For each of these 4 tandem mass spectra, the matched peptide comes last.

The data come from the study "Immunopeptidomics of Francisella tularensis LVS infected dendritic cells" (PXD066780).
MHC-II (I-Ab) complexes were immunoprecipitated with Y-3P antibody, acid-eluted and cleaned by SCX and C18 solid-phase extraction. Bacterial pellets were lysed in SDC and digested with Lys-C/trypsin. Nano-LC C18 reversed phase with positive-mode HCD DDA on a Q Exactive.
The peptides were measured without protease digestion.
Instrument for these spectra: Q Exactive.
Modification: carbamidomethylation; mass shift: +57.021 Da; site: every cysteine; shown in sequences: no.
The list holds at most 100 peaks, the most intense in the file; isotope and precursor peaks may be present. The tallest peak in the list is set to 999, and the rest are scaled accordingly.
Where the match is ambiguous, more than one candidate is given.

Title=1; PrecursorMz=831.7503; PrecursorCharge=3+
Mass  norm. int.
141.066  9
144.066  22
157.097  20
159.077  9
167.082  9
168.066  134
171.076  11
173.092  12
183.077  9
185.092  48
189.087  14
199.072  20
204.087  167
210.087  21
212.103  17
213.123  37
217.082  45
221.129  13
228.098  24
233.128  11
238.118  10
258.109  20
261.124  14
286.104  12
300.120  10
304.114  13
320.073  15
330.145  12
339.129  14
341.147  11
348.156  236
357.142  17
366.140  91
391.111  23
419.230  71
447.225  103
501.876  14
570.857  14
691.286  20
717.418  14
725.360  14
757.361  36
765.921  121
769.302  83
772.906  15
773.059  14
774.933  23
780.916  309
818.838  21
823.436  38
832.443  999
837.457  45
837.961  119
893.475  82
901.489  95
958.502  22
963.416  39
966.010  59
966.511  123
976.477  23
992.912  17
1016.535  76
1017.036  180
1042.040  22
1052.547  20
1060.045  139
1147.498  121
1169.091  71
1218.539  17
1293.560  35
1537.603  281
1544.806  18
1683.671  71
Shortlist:
  ASSESTEQLPNVQVEGPTPNRPR, 90%
Monoisotopic mass: 2492.2255 Da | Explained intensity: 22%
Fragment ions: 141.07 -> b2-H2O, 159.08 -> b2, 228.10 -> b3-H2O, 286.10 -> internal SSE-H2O, 304.11 -> internal SSE, 357.14 -> b4-H2O, 780.92 -> y14^2, 901.49 -> y16^2, 966.01 -> y17^2, 966.51 -> y17^2 iso1, 1016.54 -> y18^2, 1017.04 -> y18^2 iso1, 1060.05 -> y19^2

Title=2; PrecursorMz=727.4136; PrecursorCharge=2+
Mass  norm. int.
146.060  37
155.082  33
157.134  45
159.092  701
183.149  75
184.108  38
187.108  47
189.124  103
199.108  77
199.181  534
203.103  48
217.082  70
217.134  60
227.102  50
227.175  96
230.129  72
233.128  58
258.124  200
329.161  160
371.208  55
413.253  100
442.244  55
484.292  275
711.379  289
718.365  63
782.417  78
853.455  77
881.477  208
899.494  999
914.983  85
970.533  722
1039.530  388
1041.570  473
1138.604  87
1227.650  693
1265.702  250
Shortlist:
  LIWAAPRLQSEVA, 90%
Monoisotopic mass: 1452.8089 Da | Explained intensity: 82%
Fragment ions: 159.09 -> Imm-W, 189.12 -> y2, 199.18 -> a2, 217.08 -> internal SE, 227.18 -> b2, 230.13 -> internal WA-CO, 258.12 -> internal WA, 329.16 -> internal WAA, 371.21 -> internal IWA, 413.25 -> b3, 442.24 -> internal IWAA, 484.29 -> b4, 711.38 -> internal PRLQSE, 881.48 -> y8-H2O, 899.49 -> y8, 970.53 -> y9, 1041.57 -> y10, 1227.65 -> y11, 1265.70 -> b11

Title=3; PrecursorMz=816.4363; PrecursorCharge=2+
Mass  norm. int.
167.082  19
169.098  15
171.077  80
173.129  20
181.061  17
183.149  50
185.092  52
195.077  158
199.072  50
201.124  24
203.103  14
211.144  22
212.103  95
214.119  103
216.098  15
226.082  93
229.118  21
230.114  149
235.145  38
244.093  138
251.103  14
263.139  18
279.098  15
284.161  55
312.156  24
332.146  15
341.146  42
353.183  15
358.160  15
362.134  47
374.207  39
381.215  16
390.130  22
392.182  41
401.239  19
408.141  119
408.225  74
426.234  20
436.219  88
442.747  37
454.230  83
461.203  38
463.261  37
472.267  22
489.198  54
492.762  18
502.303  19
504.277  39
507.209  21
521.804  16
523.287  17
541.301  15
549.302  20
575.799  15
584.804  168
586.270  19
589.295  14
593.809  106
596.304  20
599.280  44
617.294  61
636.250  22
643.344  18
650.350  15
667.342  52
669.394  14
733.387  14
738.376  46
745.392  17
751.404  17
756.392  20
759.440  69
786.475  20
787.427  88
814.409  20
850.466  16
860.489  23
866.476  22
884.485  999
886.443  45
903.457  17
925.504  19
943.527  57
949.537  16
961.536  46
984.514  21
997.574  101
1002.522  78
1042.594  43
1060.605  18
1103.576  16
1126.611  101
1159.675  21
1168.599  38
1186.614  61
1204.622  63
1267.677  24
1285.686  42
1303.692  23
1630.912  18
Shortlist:
  ENPIYKSAVTTVVNP, 99%
Monoisotopic mass: 1630.8566 Da | Explained intensity: 30%
Fragment ions: 212.10 -> y2-H2O, 216.10 -> a2, 226.08 -> b2-H2O, 230.11 -> y2, 244.09 -> b2, 312.16 -> y3-NH3, 341.15 -> b3, 374.21 -> internal PIY, 401.24 -> internal VTTV, 426.23 -> a4, 436.22 -> b4-H2O, 454.23 -> b4, 492.76 -> b9-H2O^2, 502.30 -> internal PIYK, 589.30 -> a5, 593.81 -> b11-H2O^2, 599.28 -> b5-H2O, 617.29 -> b5, 643.34 -> b12-H2O^2, 745.39 -> b6, 814.41 -> b7-H2O, 903.46 -> b8, 984.51 -> b9-H2O, 997.57 -> y10-H2O, 1002.52 -> b9, 1103.58 -> b10, 1186.61 -> b11-H2O, 1204.62 -> b11, 1285.69 -> b12-H2O, 1303.69 -> b12

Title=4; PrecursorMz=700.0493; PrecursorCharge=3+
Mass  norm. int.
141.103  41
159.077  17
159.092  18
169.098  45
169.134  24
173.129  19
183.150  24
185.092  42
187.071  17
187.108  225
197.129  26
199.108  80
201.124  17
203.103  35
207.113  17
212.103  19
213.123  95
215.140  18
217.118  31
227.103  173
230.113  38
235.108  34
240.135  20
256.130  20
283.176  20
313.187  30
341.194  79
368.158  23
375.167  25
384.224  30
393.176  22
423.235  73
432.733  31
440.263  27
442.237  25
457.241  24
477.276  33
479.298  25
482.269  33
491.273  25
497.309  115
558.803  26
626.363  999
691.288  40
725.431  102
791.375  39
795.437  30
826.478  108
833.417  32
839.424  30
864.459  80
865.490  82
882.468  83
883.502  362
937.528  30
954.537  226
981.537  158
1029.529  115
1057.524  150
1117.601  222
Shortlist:
  APSKLPSNSVYAGTVPSRVPA, 99%
Monoisotopic mass: 2097.1219 Da | Explained intensity: 74%
Fragment ions: 141.10 -> a2, 159.08 -> internal GT, 169.10 -> b2, 169.13 -> internal VP-CO, 173.13 -> internal TV-CO, 185.09 -> internal PS, 187.11 -> y2, 197.13 -> internal VP, 201.12 -> internal TV, 207.11 -> internal YA-CO, 212.10 -> internal AGT-H2O, 230.11 -> internal AGT, 235.11 -> internal YA, 256.13 -> b3, 313.19 -> internal PSK, 341.19 -> internal PSR, 384.22 -> b4, 393.18 -> internal YAGT, 432.73 -> b9-H2O^2, 440.26 -> internal VPSR, 479.30 -> b5-H2O, 482.27 -> b10-H2O^2, 491.27 -> b10^2, 497.31 -> b5, 626.36 -> y6, 725.43 -> y7, 795.44 -> b8, 826.48 -> y8, 864.46 -> b9-H2O, 865.49 -> y9-H2O, 882.47 -> b9, 883.50 -> y9, 954.54 -> y10, 981.54 -> b10, 1117.60 -> y11